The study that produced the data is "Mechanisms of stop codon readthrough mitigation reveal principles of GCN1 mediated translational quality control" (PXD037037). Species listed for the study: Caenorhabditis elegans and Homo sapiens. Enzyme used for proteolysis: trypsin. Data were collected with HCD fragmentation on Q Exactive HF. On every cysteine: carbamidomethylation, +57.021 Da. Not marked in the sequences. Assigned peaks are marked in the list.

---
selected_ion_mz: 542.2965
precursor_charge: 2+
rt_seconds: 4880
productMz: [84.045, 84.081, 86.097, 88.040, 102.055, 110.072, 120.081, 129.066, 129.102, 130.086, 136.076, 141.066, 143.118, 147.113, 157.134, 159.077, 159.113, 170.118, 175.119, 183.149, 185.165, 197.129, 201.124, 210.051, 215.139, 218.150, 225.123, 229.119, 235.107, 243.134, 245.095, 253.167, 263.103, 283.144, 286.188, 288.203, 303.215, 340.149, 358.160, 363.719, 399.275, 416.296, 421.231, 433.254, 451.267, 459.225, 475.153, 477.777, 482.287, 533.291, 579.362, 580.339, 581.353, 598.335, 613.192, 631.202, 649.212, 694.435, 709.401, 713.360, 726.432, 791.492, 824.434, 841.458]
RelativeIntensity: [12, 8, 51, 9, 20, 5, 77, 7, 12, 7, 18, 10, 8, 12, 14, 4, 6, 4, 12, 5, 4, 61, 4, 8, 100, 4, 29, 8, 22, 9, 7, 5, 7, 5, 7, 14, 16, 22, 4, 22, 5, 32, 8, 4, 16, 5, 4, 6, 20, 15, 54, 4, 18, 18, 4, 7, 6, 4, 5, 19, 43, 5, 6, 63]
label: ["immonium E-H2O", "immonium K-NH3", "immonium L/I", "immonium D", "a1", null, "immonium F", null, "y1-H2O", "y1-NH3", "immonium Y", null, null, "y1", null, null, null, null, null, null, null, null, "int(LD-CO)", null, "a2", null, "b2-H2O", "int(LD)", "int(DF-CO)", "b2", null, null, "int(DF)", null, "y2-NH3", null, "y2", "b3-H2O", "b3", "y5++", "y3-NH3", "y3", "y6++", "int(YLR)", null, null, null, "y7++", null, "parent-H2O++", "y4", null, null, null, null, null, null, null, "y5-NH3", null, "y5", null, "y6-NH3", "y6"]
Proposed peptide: ELDFYLRK
Chance of being right: 0.99
Alternatives: none
Chemical formula: C51H78N12O14
Monoisotopic mass: 1082.5760 Da
Intensity explained: 70%
Cleavages seen: 7 of 7
Source protein: Small ribosomal subunit protein eS8 (rps-8, P48156)
Species: Caenorhabditis elegans